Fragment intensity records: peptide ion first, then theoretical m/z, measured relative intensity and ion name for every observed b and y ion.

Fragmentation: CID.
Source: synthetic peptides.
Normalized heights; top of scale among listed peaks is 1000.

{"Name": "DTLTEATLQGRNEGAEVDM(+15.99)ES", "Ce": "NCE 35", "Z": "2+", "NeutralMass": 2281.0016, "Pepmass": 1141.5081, "x": [330.166, 382.128, 431.214, 497.155, 560.256, 596.223, 631.293, 655.270, 715.350, 719.299, 725.266, 732.341, 779.379, 796.303, 826.365, 843.900, 845.425, 853.324, 861.884, 893.434, 926.405, 950.948, 973.484, 976.929, 982.367, 1024.465, 1030.505, 1033.471, 1083.995, 1088.987, 1096.410, 1186.606, 1252.511, 1300.649, 1309.532, 1429.692, 1437.591, 1486.713, 1550.675, 1557.750, 1651.723, 1686.793, 1722.760, 1785.861, 1851.802, 1900.888, 1952.850], "height": [2, 74, 24, 273, 35, 204, 82, 21, 42, 9, 218, 95, 32, 123, 48, 72, 196, 348, 20, 61, 26, 28, 138, 96, 196, 205, 117, 73, 186, 701, 326, 500, 118, 272, 1000, 822, 490, 230, 194, 742, 187, 528, 90, 855, 37, 203, 3], "ann": ["b3", "y3", "b4", "y4", "b5", "y5", "b6", "y12^2", "b13^2", "y13^2", "y6", "b7", "b15^2", "y7", "y15^2", "b16^2", "b8", "y8", "y16^2", "b17^2", "y17^2", "b18^2", "b9", "y18^2", "y9", "b19^2", "b10", "y19^2", "y20^2", "b20^2", "y10", "b11", "y11", "b12", "y12", "b13", "y13", "b14", "y14", "b15", "y15", "b16", "y16", "b17", "y17", "b18", "y18"]}

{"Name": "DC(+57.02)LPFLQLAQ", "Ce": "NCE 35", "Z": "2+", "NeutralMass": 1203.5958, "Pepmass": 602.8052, "x": [218.114, 276.065, 331.198, 389.149, 459.256, 486.202, 572.340, 633.270, 719.409, 746.354, 816.461, 874.413, 929.545, 987.497, 1058.534, 1089.576], "height": [90, 76, 236, 195, 817, 50, 185, 166, 30, 1000, 620, 496, 18, 222, 474, 1], "ann": ["y2", "b2", "y3", "b3", "y4", "b4", "y5", "b5", "y6", "b6", "y7", "b7", "y8", "b8", "b9", "y9"]}

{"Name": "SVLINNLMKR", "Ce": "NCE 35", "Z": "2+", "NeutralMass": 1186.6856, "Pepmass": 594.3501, "x": [175.119, 187.108, 300.192, 303.214, 331.194, 388.216, 413.276, 434.254, 444.758, 501.300, 507.294, 527.319, 547.338, 550.834, 641.362, 661.381, 754.446, 775.424, 885.486, 888.508, 1001.592, 1013.581, 1100.661], "height": [44, 77, 198, 43, 10, 71, 45, 104, 240, 1000, 38, 46, 96, 133, 22, 137, 30, 593, 15, 289, 200, 55, 1], "ann": ["y1", "b2", "b3", "y2", "y5^2", "y6^2", "b4", "y3", "y7^2", "y8^2", "b9^2", "b5", "y4", "y9^2", "b6", "y5", "b7", "y6", "b8", "y7", "y8", "b9", "y9"]}

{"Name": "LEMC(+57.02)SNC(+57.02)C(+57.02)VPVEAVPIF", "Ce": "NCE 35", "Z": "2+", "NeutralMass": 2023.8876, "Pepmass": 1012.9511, "x": [374.174, 376.223, 475.292, 534.205, 546.329, 621.237, 675.371, 735.280, 774.440, 871.492, 895.311, 970.561, 1055.341, 1130.591, 1154.410, 1290.622, 1350.531, 1404.665, 1479.573, 1491.697, 1550.611, 1649.679, 1651.728, 1746.732], "height": [10, 397, 30, 9, 13, 2, 53, 26, 5, 866, 24, 49, 30, 22, 754, 43, 73, 4, 26, 12, 59, 1000, 264, 2], "ann": ["b3", "y3", "y4", "b4", "y5", "b5", "y6", "b6", "y7", "y8", "b7", "y9", "b8", "y10", "b9", "y11", "b11", "y12", "b12", "y13", "b13", "b14", "y14", "b15"]}

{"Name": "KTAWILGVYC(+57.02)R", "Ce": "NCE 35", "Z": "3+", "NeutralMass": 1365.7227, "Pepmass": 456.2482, "x": [151.097, 168.078, 175.119, 230.150, 244.137, 249.610, 299.144, 300.679, 301.187, 327.655, 335.150, 357.221, 384.197, 385.732, 435.266, 440.739, 487.266, 498.213, 516.797, 533.779, 569.297, 597.281, 600.350, 619.821, 654.303, 713.434, 767.387, 770.456, 869.524, 1032.588, 1066.550], "height": [2, 2, 22, 8, 4, 122, 139, 30, 22, 469, 102, 460, 368, 232, 672, 66, 43, 1000, 100, 15, 7, 181, 535, 6, 652, 286, 45, 186, 64, 1, 1], "ann": ["b3^2", "y2^2", "y1", "b2", "b4^2", "y3^2", "y4^2", "b5^2", "b3", "y5^2", "y2", "b6^2", "y6^2", "b7^2", "b8^2", "y7^2", "b4", "y3", "b9^2", "y8^2", "y9^2", "y4", "b5", "y10^2", "y5", "b6", "y6", "b7", "b8", "b9", "y8"]}

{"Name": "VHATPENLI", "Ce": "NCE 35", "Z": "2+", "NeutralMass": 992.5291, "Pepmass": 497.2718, "x": [205.113, 237.135, 245.186, 253.640, 308.172, 318.161, 359.229, 375.182, 409.219, 431.725, 447.738, 488.271, 506.272, 585.324, 635.315, 686.372, 749.358, 757.409, 862.442, 894.468], "height": [1, 8, 35, 1, 17, 2, 12, 105, 121, 1000, 7, 203, 1, 88, 32, 11, 268, 3, 220, 1], "ann": ["b4^2", "b2", "y2", "b5^2", "b3", "b6^2", "y3", "b7^2", "b4", "b8^2", "y8^2", "y4", "b5", "y5", "b6", "y6", "b7", "y7", "b8", "y8"]}

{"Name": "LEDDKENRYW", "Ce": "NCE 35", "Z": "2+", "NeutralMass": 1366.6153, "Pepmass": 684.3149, "x": [205.097, 243.134, 301.145, 358.161, 365.666, 368.160, 448.225, 473.188, 500.738, 505.738, 524.262, 563.252, 582.270, 601.283, 627.773, 638.305], "height": [86, 182, 22, 140, 9, 104, 361, 154, 211, 653, 160, 1000, 633, 160, 213, 629], "ann": ["y1", "b2", "b5^2", "b3", "b6^2", "y2", "y6^2", "b4", "b8^2", "y7^2", "y3", "y8^2", "b9^2", "b5", "y9^2", "y4"]}

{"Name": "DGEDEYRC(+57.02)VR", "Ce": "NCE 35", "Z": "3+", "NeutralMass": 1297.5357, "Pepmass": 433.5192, "x": [173.056, 175.119, 217.613, 274.187, 295.663, 302.098, 377.195, 417.125, 433.170, 434.218, 441.716, 499.230, 513.185, 546.168, 562.719, 563.751, 590.319, 592.262, 709.231, 753.382, 865.332, 882.425, 997.452, 1025.363], "height": [54, 31, 3, 18, 130, 47, 234, 39, 1, 3, 158, 1000, 9, 25, 11, 251, 3, 117, 22, 5, 1, 1, 1, 1], "ann": ["b2", "y1", "y3^2", "y2", "y4^2", "b3", "y5^2", "b4", "b7^2", "y3", "y6^2", "y7^2", "b8^2", "b5", "b9^2", "y8^2", "y4", "y9^2", "b6", "y5", "b7", "y6", "y7", "b8"]}